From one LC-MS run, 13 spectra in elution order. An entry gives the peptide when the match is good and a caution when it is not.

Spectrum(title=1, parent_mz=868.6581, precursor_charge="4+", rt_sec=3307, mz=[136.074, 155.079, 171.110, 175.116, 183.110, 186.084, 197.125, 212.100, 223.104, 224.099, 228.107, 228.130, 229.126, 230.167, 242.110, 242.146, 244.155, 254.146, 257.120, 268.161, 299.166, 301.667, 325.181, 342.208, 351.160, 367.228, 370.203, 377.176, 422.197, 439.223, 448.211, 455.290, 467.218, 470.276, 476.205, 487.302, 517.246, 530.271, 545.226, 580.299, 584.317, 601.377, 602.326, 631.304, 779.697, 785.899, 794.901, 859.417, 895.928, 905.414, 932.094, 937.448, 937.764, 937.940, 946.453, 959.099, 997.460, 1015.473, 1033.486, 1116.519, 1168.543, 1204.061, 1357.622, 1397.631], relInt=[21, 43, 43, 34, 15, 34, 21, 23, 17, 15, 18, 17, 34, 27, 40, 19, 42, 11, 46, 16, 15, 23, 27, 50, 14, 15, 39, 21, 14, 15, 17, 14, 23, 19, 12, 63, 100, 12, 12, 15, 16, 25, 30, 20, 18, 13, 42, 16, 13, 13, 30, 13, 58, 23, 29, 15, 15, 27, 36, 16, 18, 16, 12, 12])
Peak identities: 136.074 -> imm. Y, 171.110 -> b2, 175.116 -> y1, 186.084 -> int(GAG), 224.099 -> int(PGS-H2O), 230.167 -> whole tag, 242.110 -> int(PGS), 242.146 -> b3, 244.155 -> y4++, 257.120 -> int(GAGA), 299.166 -> b4, 301.667 -> y5++, 325.181 -> int(LNP), 342.208 -> a5, 370.203 -> b5, 470.276 -> y4-NH3, 476.205 -> int(PGSYA), 487.302 -> y4, 517.246 -> y10++, 580.299 -> b7-NH3, 584.317 -> y5-H2O, 602.326 -> y5, 959.099 -> y25+++, 1015.473 -> y10-H2O, 1033.486 -> y10
Peptide candidates:
1. LGAGALNPGSYASLEDTSDK[TMT6plex]M[Oxidation]DGTASDDGRVR, probability 0.55
2. LGAGALNP[Oxidation]GSYASLEDTSDK[TMT6plex]MDGTASDDGRVR, probability 0.35
The fragments leave the site open.

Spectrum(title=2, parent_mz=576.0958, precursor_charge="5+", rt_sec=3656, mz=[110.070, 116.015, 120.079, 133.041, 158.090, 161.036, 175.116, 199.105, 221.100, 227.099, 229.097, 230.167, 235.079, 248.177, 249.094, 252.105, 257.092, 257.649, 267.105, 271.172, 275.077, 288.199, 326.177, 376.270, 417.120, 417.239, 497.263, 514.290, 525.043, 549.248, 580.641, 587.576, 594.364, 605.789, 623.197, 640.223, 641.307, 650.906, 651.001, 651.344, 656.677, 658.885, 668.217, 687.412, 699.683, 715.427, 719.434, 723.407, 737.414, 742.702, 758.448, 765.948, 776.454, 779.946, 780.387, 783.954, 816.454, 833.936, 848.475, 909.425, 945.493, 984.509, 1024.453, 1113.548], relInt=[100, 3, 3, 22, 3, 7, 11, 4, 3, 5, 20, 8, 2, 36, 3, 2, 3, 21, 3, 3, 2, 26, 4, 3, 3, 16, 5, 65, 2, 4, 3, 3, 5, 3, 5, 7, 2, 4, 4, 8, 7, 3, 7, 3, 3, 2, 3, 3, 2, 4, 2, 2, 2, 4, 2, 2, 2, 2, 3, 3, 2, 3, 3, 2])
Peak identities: 110.070 -> imm. H, 133.041 -> imm. C(cam), 158.090 -> y1-NH3, 175.116 -> y1, 199.105 -> int(PE-CO), 227.099 -> int(PE), 230.167 -> whole tag, 235.079 -> int(N[Ammonia-loss]H), 249.094 -> int(EH-H2O), 257.649 -> y4++, 267.105 -> int(EH), 271.172 -> y2-NH3, 288.199 -> y2, 326.177 -> y5++, 417.239 -> y3, 497.263 -> y4-NH3, 514.290 -> y4, 549.248 -> b7++, 580.641 -> b11+++, 605.789 -> b8++, 641.307 -> b9++, 651.344 -> y5, 656.677 -> b13+++, 687.412 -> int(TK[TMT6plex]LD), 699.683 -> b14+++, 742.702 -> b15+++, 780.387 -> y6, 833.936 -> y12++, 909.425 -> y7, 984.509 -> b13++, 1024.453 -> y8, 1113.548 -> b15++
Peptide candidates:
1. [TMT6plex]-C[Carbamidomethyl]IC[Carbamidomethyl]N[Ammonia-loss]HLSLATK[TMT6plex]LDEEHPELR, probability 0.70

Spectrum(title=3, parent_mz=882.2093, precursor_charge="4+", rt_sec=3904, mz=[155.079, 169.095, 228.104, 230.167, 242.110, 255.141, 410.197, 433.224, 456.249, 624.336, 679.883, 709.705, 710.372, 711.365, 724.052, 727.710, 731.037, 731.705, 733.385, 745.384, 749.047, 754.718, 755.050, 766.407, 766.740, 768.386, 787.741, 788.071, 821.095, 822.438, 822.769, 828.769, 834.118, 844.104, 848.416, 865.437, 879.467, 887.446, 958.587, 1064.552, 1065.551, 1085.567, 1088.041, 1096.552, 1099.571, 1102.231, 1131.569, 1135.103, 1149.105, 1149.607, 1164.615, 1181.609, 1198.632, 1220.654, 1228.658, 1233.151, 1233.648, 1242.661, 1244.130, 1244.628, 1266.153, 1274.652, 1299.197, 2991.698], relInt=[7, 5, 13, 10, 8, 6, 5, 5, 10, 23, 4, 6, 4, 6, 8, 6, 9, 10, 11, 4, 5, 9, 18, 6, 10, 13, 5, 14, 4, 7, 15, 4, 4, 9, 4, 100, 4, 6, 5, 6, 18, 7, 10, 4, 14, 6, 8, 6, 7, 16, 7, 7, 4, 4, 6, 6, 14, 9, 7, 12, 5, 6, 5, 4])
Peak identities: 230.167 -> whole tag, 242.110 -> int(PGS), 255.141 -> y2-NH3, 410.197 -> int(PGSPA), 433.224 -> y9++, 456.249 -> y4, 624.336 -> y6, 711.365 -> y7, 731.037 -> b15+++, 754.718 -> b16+++, 755.050 -> b16+++ iso1, 768.386 -> y8, 787.741 -> b17+++, 788.071 -> b17+++ iso1, 848.416 -> y9-NH3, 865.437 -> y9, 958.587 -> b4, 1065.551 -> y11, 1131.569 -> b16++, 1164.615 -> y12
Peptide candidates:
1. [TMT6plex]-LEK[TMT6plex]EPEEGM[Oxidation]RESITSAVVSLPGSPAPSPR picked at isotope +1, probability 0.85

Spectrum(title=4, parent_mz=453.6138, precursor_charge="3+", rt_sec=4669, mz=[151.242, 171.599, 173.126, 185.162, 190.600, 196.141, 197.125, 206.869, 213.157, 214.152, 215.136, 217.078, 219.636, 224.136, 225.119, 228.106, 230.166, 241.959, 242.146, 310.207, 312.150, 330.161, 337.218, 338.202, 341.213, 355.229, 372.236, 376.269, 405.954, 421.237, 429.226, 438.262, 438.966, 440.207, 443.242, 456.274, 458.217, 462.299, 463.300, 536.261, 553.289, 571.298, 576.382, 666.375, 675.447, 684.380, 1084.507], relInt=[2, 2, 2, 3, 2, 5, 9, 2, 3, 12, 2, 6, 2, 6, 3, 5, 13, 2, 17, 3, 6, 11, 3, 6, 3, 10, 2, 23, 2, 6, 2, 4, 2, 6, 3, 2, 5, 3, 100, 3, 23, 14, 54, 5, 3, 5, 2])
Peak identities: 185.162 -> int(LV-CO), 197.125 -> int(IT-H2O), 213.157 -> int(LV), 214.152 -> a2, 215.136 -> int(IT), 217.078 -> int(TD), 224.136 -> b2-H2O, 225.119 -> b2-NH3, 230.166 -> whole tag, 242.146 -> b2, 312.150 -> int(ITD-H2O), 330.161 -> int(ITD), 337.218 -> b3-H2O, 338.202 -> b3-NH3, 355.229 -> b3, 376.269 -> y1, 429.226 -> int(TDLV), 438.262 -> b4-H2O, 443.242 -> int(LITD), 456.274 -> b4, 463.300 -> y2, 553.289 -> b5-H2O, 571.298 -> b5, 576.382 -> y3, 666.375 -> b6-H2O, 675.447 -> y4, 684.380 -> b6
Peptide candidates:
1. QLITDLVISK[TMT6plex], probability 0.99

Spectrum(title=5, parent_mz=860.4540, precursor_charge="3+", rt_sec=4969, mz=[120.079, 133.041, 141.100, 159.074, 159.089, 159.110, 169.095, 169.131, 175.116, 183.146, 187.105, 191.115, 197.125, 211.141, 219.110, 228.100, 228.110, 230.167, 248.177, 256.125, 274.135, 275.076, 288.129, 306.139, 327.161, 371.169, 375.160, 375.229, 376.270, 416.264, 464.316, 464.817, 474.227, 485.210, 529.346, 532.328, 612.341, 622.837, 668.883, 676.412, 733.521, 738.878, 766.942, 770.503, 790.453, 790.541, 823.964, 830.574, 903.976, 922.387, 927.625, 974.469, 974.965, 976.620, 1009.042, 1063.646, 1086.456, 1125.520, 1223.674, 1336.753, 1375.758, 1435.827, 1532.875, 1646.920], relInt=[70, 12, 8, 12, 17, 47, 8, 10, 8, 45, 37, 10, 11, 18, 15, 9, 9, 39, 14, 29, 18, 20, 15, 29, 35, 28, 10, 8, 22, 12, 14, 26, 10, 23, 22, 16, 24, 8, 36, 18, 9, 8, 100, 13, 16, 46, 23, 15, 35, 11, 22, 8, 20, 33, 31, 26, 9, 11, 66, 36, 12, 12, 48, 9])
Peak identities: 120.079 -> imm. F, 133.041 -> imm. C(cam), 159.074 -> int(SA), 159.089 -> imm. W, 159.110 -> a2, 169.095 -> b2-H2O, 169.131 -> int(PV-CO), 183.146 -> int(PI-CO), 187.105 -> b2, 191.115 -> int(AF-CO), 197.125 -> int(PV), 211.141 -> int(PI), 219.110 -> int(AF), 230.167 -> whole tag, 256.125 -> b3-H2O, 274.135 -> b3, 275.076 -> int(C[Carbamidomethyl]N), 288.129 -> int(SAF-H2O), 306.139 -> int(SAF), 327.161 -> b4-H2O, 371.169 -> int(PIC[Carbamidomethyl]), 376.270 -> y1, 474.227 -> b5-H2O, 485.210 -> int(PIC[Carbamidomethyl]N), 532.328 -> y5++, 612.341 -> y6++, 668.883 -> y7++, 733.521 -> y2, 766.942 -> y9++, 790.541 -> y3, 823.964 -> y10++, 903.976 -> y11++, 976.620 -> y4, 1009.042 -> y13++, 1063.646 -> y5, 1223.674 -> y6, 1336.753 -> y7, 1435.827 -> y8, 1532.875 -> y9, 1646.920 -> y10
Peptide candidates:
1. SVSAFAPIC[Carbamidomethyl]NPVLC[Carbamidomethyl]SWGK[TMT6plex]K[TMT6plex], probability 0.99

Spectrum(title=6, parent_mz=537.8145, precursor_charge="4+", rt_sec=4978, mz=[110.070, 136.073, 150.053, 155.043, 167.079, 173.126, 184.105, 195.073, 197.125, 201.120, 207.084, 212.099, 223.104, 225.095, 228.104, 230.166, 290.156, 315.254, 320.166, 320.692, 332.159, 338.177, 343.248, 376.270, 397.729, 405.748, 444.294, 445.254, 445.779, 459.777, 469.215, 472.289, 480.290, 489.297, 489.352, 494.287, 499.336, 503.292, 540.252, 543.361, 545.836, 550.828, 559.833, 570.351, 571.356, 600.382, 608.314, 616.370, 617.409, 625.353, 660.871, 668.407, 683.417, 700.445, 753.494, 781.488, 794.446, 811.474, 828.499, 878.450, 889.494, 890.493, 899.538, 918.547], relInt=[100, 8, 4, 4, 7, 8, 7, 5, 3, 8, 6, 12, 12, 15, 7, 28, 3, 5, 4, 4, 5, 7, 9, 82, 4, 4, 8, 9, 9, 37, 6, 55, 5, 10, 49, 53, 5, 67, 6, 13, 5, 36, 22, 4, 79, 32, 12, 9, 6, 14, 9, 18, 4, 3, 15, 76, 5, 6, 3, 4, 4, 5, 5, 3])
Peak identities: 110.070 -> imm. H, 173.126 -> int(SL-CO), 184.105 -> int(QT[Dehydrated]-CO), 197.125 -> int(VP), 201.120 -> int(SL), 207.084 -> int(HS-H2O), 212.099 -> int(QT[Dehydrated]), 225.095 -> int(HS), 230.166 -> whole tag, 315.254 -> a1, 320.166 -> int(LHS-H2O), 332.159 -> int(SLM), 338.177 -> int(LHS), 343.248 -> b1, 376.270 -> y1, 405.748 -> y5-H2O++, 444.294 -> a2, 459.777 -> b6++, 469.215 -> int(HSLM), 472.289 -> b2, 489.352 -> y2, 503.292 -> b7++, 543.361 -> a3, 550.828 -> b8-H2O++, 559.833 -> b8++, 571.356 -> b3, 600.382 -> y3-NH3, 617.409 -> y3, 625.353 -> b9++, 660.871 -> b10++, 668.407 -> b4, 683.417 -> y4-NH3, 700.445 -> y4, 753.494 -> a5, 781.488 -> b5, 811.474 -> y5-NH3, 828.499 -> y5, 899.538 -> y6, 918.547 -> b6
Peptide candidates:
1. [TMT6plex]-IEVPLHSLMAQT[Dehydrated]QLK[TMT6plex], probability 0.90

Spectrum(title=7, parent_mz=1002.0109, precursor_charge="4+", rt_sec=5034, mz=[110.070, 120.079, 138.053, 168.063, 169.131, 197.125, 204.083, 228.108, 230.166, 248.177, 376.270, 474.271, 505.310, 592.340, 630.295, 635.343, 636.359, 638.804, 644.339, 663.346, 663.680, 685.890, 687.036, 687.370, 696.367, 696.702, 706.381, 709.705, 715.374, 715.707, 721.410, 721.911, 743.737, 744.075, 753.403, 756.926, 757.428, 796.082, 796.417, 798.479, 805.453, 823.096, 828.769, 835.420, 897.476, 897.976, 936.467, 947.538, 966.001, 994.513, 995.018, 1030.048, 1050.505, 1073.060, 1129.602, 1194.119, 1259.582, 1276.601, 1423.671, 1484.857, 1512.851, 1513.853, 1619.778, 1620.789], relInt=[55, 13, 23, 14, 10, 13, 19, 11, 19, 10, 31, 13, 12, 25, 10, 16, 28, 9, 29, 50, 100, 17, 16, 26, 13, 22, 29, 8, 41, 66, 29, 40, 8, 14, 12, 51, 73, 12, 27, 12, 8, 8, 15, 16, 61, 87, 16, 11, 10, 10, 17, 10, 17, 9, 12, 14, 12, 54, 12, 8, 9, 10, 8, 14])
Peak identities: 110.070 -> imm. H, 120.079 -> imm. F, 169.131 -> int(PV-CO), 197.125 -> int(PV), 230.166 -> whole tag, 376.270 -> y1, 474.271 -> b6++, 505.310 -> y2, 592.340 -> y3, 630.295 -> y9-NH3++, 636.359 -> b9++, 638.804 -> y9++, 644.339 -> b16+++, 663.346 -> b17+++, 663.680 -> b17+++ iso1, 685.890 -> b10++, 696.367 -> b18+++, 696.702 -> b18+++ iso1, 706.381 -> y4, 715.374 -> b19+++, 715.707 -> b19+++ iso1, 721.410 -> b11++, 721.911 -> b11++ iso1, 756.926 -> b12++, 757.428 -> b12++ iso1, 796.082 -> b21+++, 796.417 -> b21+++ iso1, 805.453 -> b13++, 835.420 -> y5, 897.476 -> b15++, 897.976 -> b15++ iso1, 936.467 -> y6, 947.538 -> b6, 966.001 -> b16++, 994.513 -> b17++, 995.018 -> b17++ iso1, 1050.505 -> y7, 1259.582 -> y9-NH3, 1276.601 -> y9, 1423.671 -> y10, 1484.857 -> a12, 1512.851 -> b12, 1513.853 -> b12 iso1, 1619.778 -> y12, 1620.789 -> y12 iso1
Peptide candidates:
1. [TMT6plex]-GIYLRDPVQVAAPS[Dehydrated]DHGVGIEPVFPENTENSEK[TMT6plex], probability 0.60
2. [TMT6plex]-GIYLRDPVQVAAPSD[Dehydrated]HGVGIEPVFPENTENSEK[TMT6plex], probability 0.30
The fragments leave the site open.

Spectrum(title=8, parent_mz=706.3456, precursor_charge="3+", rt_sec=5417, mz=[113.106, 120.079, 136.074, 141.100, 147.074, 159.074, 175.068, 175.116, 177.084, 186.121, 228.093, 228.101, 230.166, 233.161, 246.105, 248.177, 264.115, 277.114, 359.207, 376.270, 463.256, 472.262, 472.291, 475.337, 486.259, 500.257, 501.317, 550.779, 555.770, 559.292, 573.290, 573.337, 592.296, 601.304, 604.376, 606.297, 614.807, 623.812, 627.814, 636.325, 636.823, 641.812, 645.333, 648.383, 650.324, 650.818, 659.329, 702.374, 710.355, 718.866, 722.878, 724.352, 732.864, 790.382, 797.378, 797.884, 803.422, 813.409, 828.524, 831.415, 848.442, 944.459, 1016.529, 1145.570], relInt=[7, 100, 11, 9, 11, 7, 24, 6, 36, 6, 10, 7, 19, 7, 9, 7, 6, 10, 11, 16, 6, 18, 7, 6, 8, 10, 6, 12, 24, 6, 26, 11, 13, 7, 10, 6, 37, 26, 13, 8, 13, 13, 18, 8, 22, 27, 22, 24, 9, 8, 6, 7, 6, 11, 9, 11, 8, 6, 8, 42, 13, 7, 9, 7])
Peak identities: 175.116 -> y1, 230.166 -> whole tag, 550.779 -> y10++, 606.297 -> y12-NH3++, 614.807 -> y12++, 627.814 -> b11-H2O++, 636.823 -> b11++, 790.382 -> b6, 797.884 -> b14-H2O++, 944.459 -> b8
Peptide candidates:
1. [TMT6plex]-M[Oxidation]AAAAEPGARTWPGSGSPR picked at isotope +2, probability 0.30

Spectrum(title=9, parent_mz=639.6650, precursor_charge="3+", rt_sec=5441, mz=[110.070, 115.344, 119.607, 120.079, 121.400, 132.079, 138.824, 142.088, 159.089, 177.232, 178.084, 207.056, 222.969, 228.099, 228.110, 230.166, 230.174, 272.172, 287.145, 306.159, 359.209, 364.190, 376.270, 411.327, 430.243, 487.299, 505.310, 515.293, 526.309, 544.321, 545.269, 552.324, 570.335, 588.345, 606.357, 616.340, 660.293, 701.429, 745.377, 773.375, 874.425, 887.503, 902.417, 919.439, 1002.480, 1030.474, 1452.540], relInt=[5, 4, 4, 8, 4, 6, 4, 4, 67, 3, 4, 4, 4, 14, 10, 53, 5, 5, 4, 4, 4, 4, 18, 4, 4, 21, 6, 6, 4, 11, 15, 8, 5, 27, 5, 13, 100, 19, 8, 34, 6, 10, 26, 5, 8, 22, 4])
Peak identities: no ion series assigned
Peptide candidates: unidentified

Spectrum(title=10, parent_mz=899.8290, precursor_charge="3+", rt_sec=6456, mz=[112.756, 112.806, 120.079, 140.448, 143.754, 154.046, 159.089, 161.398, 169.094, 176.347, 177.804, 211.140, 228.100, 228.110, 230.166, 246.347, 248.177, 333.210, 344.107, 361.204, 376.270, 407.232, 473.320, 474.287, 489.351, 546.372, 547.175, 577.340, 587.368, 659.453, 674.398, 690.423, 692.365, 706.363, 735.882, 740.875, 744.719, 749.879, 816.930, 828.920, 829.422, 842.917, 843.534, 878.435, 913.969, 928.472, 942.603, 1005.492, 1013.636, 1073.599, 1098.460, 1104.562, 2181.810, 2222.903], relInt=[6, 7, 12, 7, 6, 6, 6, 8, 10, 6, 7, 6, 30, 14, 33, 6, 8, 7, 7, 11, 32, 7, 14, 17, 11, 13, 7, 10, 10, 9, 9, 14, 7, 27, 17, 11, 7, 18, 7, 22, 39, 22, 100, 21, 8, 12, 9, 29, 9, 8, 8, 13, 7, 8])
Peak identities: 159.089 -> imm. W, 230.166 -> whole tag, 333.210 -> a1, 361.204 -> b1, 376.270 -> y1, 407.232 -> int(VLH[Carbamidomethyl]), 474.287 -> b2, 489.351 -> y2, 546.372 -> y3, 587.368 -> b3, 659.453 -> y4, 674.398 -> b4, 706.363 -> b10++, 740.875 -> b11-H2O++, 749.879 -> b11++, 842.917 -> b12++, 843.534 -> y6, 878.435 -> b13++, 942.603 -> y7, 1005.492 -> b7, 1013.636 -> y8, 1104.562 -> b8
Peptide candidates:
1. [TMT6plex]-MLISSEDVLH[Carbamidomethyl]SWAVPSLGLK[TMT6plex], probability 0.75

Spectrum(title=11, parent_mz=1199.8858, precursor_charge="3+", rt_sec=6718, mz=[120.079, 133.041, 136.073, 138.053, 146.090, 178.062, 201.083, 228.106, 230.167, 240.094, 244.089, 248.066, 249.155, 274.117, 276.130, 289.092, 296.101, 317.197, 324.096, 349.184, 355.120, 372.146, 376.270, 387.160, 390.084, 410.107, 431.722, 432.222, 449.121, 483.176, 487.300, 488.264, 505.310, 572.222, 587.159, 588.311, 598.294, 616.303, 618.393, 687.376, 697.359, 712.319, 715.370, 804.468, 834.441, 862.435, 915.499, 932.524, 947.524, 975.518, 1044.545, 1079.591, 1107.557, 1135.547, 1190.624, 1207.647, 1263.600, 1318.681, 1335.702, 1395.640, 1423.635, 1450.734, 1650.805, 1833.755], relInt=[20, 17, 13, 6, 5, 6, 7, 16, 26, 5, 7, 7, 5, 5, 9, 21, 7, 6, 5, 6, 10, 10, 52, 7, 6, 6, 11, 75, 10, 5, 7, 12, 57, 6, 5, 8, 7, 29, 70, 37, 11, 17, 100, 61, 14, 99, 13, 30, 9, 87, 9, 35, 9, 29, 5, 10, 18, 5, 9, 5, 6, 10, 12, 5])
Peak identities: 120.079 -> imm. F, 133.041 -> imm. C(cam), 136.073 -> imm. Y, 201.083 -> int(AE), 230.167 -> whole tag, 244.089 -> int(DQ), 248.066 -> int(C[Carbamidomethyl]S), 274.117 -> int(LC[Carbamidomethyl]), 276.130 -> int(QF), 289.092 -> int(C[Carbamidomethyl]Q), 296.101 -> int(C[Carbamidomethyl]Y-CO), 317.197 -> b1, 324.096 -> int(C[Carbamidomethyl]Y), 372.146 -> int(DQQ), 376.270 -> y1, 432.222 -> b2, 449.121 -> int(C[Carbamidomethyl]QC[Carbamidomethyl]), 487.300 -> y2-H2O, 505.310 -> y2, 588.311 -> a4, 598.294 -> b4-H2O, 616.303 -> b4, 618.393 -> y3, 687.376 -> a5, 697.359 -> b5-H2O, 715.370 -> b5, 804.468 -> y4, 834.441 -> a6, 862.435 -> b6, 915.499 -> y5-NH3, 932.524 -> y5, 947.524 -> a7, 975.518 -> b7, 1079.591 -> y6, 1107.557 -> a8, 1135.547 -> b8, 1190.624 -> y7-NH3, 1207.647 -> y7, 1263.600 -> b9, 1318.681 -> y8-NH3, 1335.702 -> y8, 1395.640 -> a10, 1423.635 -> b10, 1450.734 -> y9, 1650.805 -> y11, 1833.755 -> b13
Peptide candidates:
1. [TMT6plex]-SDPSVFLC[Carbamidomethyl]QC[Carbamidomethyl]SC[Carbamidomethyl]YIAEDQQFQWLEK[TMT6plex] picked at isotope +1, probability 0.99

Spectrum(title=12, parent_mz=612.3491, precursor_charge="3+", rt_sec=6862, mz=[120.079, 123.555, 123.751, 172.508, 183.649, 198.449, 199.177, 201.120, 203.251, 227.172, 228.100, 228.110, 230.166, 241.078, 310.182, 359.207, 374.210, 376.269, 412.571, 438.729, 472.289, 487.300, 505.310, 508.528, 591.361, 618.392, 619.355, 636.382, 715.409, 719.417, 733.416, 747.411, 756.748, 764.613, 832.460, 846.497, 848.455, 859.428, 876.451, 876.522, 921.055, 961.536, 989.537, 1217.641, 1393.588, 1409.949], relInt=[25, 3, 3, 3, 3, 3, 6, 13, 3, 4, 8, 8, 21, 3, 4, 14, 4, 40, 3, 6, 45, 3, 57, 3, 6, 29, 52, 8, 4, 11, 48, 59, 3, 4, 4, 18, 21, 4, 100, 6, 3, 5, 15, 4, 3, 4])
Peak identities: 120.079 -> imm. F, 199.177 -> int(LL-CO), 227.172 -> int(LL), 230.166 -> whole tag, 359.207 -> b1, 376.269 -> y1, 472.289 -> b2, 487.300 -> y2-H2O, 505.310 -> y2, 591.361 -> a3, 618.392 -> y3, 619.355 -> b3, 715.409 -> y4-H2O, 719.417 -> a4, 733.416 -> y4, 747.411 -> b4, 846.497 -> y5, 848.455 -> a5, 859.428 -> b5-NH3, 876.451 -> b5, 961.536 -> a6, 989.537 -> b6, 1217.641 -> b8
Peptide candidates:
1. [TMT6plex]-ELFQELLN[Deamidated]LEK[TMT6plex], probability 0.99

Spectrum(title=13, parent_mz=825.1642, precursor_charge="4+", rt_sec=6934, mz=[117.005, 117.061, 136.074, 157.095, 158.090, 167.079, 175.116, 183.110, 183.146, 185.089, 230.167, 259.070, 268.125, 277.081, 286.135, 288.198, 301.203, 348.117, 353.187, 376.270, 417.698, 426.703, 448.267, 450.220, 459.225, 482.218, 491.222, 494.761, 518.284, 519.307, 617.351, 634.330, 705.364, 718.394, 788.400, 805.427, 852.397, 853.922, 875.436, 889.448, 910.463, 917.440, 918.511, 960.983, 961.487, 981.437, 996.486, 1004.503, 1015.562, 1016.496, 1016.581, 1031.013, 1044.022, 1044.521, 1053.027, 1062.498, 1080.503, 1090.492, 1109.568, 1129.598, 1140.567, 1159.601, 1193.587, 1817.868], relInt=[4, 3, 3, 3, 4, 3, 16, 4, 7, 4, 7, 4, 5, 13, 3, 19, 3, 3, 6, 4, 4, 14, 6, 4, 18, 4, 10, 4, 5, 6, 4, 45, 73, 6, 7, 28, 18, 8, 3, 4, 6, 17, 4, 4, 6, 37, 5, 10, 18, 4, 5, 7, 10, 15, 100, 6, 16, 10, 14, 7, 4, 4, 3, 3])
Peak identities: 157.095 -> int(PS-CO), 158.090 -> y1-NH3, 167.079 -> int(PS-H2O), 175.116 -> y1, 185.089 -> int(PS), 230.167 -> whole tag, 259.070 -> int(M[Oxidation]E-H2O), 268.125 -> int(PST-H2O), 277.081 -> int(M[Oxidation]E), 286.135 -> int(PST), 288.198 -> y2, 301.203 -> b1, 348.117 -> int(AM[Oxidation]E), 448.267 -> b2, 518.284 -> y4, 519.307 -> b3, 617.351 -> y5, 634.330 -> b4, 705.364 -> b5, 718.394 -> y6, 788.400 -> y7-NH3, 805.427 -> y7, 852.397 -> b6, 853.922 -> y16++, 910.463 -> y17++, 917.440 -> b7-CH4SO, 918.511 -> y8, 960.983 -> y18++, 961.487 -> y18++ iso1, 981.437 -> b7, 1004.503 -> y19++, 1015.562 -> y9, 1044.022 -> y20-H2O++, 1044.521 -> y20-NH3++, 1053.027 -> y20++, 1062.498 -> b8-H2O, 1080.503 -> b8, 1109.568 -> y21++, 1129.598 -> y10, 1193.587 -> b9
Peptide candidates:
1. [TMT6plex]-AFADAM[Oxidation]EVIPSTLAENAGLNPISTVTELR with a sodium ion in place of a proton (+21.982 Da); the site is not settled, probability 0.90

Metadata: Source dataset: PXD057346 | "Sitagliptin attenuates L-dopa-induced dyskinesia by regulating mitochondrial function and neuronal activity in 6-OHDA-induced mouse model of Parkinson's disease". The sample analysed here came from Mus musculus. The sample: run type: fraction series; material: striatum; mixed conditions: vehicle + L-dopa and sitagliptin + L-dopa; fraction: fraction 03. Protease for the digest: trypsin. The instrument was Orbitrap Exploris 240, and the fragmentation method was HCD.